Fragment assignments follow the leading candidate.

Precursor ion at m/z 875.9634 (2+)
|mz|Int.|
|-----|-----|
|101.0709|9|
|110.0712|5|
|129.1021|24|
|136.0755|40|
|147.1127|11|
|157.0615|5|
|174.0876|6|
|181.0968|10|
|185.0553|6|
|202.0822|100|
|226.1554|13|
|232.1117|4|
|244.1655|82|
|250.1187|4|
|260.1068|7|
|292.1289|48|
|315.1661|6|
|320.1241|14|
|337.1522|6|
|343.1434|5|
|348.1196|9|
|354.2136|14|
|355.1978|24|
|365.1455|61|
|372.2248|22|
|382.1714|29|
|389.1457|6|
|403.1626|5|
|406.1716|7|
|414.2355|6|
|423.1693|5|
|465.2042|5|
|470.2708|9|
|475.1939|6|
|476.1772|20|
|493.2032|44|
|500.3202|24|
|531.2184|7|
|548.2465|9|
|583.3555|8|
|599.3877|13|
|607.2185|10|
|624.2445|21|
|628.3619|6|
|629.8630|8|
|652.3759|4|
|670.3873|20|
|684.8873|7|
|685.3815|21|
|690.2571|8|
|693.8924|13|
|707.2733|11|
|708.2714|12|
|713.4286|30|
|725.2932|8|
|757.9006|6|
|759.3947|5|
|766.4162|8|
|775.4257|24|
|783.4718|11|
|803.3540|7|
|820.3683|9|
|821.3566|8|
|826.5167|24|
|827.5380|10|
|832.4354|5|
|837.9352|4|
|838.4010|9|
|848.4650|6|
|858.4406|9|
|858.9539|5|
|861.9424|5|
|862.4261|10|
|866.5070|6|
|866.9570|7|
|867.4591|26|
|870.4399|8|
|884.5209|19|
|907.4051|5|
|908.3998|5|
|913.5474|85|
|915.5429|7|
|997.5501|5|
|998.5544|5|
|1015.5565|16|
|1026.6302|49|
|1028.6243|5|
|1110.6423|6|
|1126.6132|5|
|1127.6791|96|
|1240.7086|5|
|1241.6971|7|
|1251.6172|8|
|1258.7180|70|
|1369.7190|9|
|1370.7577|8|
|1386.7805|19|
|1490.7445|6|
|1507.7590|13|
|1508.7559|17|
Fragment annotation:
147.11  y1 +K
244.17  y2 +P
372.22  y3 +Q
500.32  y4 +K
599.39  y5 +V
713.43  y6 +N
826.52  y7 +L
913.55  y8 +S
1026.63  y9 +L
1127.68  y10 +T
1258.72  y11 +M
629.86  y11^2
1386.78  y12 +Q
693.89  y12^2
775.43  y13^2 +Y
202.08  b2 +SN
365.15  b3 +Y
493.20  b4 +Q
624.24  b5 +M
725.29  b6 +T
1507.76  b13
129.10  y1-18
226.16  y2-18
354.21  y3-18
355.20  y3-17
1110.64  y10-17
1240.71  y11-18
1241.70  y11-17
684.89  y12-18^2
685.38  y12-17^2
766.42  y13-18^2
185.06  b2-17
348.12  b3-17
475.19  b4-18
476.18  b4-17
607.22  b5-17
708.27  b6-17
820.37  b7-18
821.36  b7-17
907.41  b8-18
174.09  a2
337.15  a3
866.96  p-18^2
232.11  internal-QM-28
260.11  internal-QM
292.13  internal-YQ
315.17  internal-SLN
406.17  internal-NYQ
414.24  internal-SLNV
423.17  internal-YQM
470.27  internal-NVKQ
101.07  Imm-Q
136.08  Imm-Y
1508.76  b13 isotope
Proposed sequence: SNYQMTLSLNVKQPK
Chance of being right: 99%
Calculated mass: 1749.9084 Da | Intensity explained: 76% | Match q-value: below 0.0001 | Protein's organism: Akkermansia muciniphila | Order taken from the database: S1-N2

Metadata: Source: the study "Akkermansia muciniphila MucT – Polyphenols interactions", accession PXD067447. Origin (species): Akkermansia muciniphila ATCC BAA-835. Sample details: strain: MucT (ATCC BAA-835); material: cells; medium: basal medium; treatment: vehicle control; time: 12 h. Protease: trypsin. MS2 spectra: HCD, acquired on Orbitrap Exploris 480.